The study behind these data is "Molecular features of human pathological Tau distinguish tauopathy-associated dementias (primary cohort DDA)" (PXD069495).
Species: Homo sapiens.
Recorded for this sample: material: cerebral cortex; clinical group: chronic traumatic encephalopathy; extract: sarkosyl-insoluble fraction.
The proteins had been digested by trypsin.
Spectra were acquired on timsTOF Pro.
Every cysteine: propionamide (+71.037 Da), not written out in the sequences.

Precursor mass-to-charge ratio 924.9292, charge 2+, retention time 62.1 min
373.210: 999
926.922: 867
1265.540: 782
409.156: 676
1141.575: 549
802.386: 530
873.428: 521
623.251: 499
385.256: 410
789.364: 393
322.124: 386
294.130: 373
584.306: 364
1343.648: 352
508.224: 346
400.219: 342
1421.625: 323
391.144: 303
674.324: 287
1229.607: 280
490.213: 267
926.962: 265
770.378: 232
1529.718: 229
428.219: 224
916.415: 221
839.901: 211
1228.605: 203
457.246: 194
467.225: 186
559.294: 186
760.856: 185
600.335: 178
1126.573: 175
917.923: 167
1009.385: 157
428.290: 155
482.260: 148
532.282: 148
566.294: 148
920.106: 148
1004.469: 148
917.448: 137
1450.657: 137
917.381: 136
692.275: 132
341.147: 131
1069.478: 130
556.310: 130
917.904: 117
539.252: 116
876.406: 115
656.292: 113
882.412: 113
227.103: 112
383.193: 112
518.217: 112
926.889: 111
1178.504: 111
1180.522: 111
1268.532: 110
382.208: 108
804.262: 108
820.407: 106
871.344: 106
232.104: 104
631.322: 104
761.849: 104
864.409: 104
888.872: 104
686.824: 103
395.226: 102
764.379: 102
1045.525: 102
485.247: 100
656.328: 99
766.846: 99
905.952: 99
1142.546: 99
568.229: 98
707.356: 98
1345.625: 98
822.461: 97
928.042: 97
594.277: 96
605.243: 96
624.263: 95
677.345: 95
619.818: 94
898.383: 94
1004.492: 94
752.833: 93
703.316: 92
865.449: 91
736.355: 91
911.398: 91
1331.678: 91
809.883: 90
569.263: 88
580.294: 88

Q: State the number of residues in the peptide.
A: 17 residues in total.

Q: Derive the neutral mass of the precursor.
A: 1847.844 Da, where the mass equals 2 times (m/z − 1.00728).

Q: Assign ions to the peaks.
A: 385.256 is y3 +PLR; 559.294 is y4 +C; 674.324 is y5 +D; 802.386 is y6 +Q; 873.428 is y7 +A; 1004.469 is y8 +M; 1178.504 is y9 +C; 1265.540 is y10 +S; 1421.625 is y12 +GV; 760.856 is y13^2 +V; 789.364 is y14^2 +G; 428.219 is b5; 584.306 is b7 +GV; 656.328 is y5-H2O; 624.263 is y10-H2O^2; 467.225 is b6-H2O; 566.294 is b7-H2O; 400.219 is a5; 556.310 is a7; 916.415 is prec-NH3^2

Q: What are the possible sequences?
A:
  DGVGVGVSCMAQDCPLR - 0.99

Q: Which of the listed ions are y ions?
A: y3, y4, y5, y6, y7, y8, y9, y10, y12, y13 and y14.